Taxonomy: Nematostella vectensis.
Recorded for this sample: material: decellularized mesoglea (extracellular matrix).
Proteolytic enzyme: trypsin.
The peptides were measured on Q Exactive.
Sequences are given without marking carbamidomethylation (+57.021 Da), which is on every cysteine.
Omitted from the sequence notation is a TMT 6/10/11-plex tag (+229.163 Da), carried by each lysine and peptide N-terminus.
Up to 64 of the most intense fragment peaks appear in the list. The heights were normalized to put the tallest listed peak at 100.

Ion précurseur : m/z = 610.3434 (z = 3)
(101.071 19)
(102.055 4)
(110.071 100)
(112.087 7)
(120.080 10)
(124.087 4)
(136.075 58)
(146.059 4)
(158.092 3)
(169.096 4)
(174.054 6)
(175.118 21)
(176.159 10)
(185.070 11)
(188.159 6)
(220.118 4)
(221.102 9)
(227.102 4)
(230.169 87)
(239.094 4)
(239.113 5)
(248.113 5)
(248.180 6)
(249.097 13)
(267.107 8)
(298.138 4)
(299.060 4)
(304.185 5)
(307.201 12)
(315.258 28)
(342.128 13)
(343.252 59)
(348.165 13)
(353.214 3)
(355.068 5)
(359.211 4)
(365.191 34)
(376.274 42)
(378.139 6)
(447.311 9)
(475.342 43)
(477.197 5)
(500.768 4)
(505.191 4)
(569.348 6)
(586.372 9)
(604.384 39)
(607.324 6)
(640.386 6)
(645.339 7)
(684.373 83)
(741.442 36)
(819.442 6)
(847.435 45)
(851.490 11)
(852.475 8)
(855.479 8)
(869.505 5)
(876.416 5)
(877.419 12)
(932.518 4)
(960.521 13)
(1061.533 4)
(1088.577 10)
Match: LPEDYIQHEVK, probability 0.99
Modifications: only the fixed ones; Calculated mass: 1828.0136 Da; Matched intensity: 74%; Protein match: AAA+ ATPase domain-containing protein (NEMVEDRAFT_v1g171736, A7SKZ5); Position in protein: 4356-4366; Order taken from the database: P2-E3
Ion assignments:
immonium Q	101.071
immonium E	102.055
immonium H	110.071
immonium Y	136.075
int. PE	227.102
whole tag	230.169
int. HE-CO	239.113
int. HE-H2O	249.097
int. HE	267.107
a1	315.258
int. PED	342.128
b1	343.252
y1	376.274
y2	475.342
int. PEDY	505.191
b3	569.348
y3-H2O	586.372
y3	604.384
b4	684.373
y4	741.442
a5	819.442
b5	847.435
y5-H2O	851.490
y5-NH3	852.475
y5	869.505
a6	932.518
b6	960.521
b7	1088.577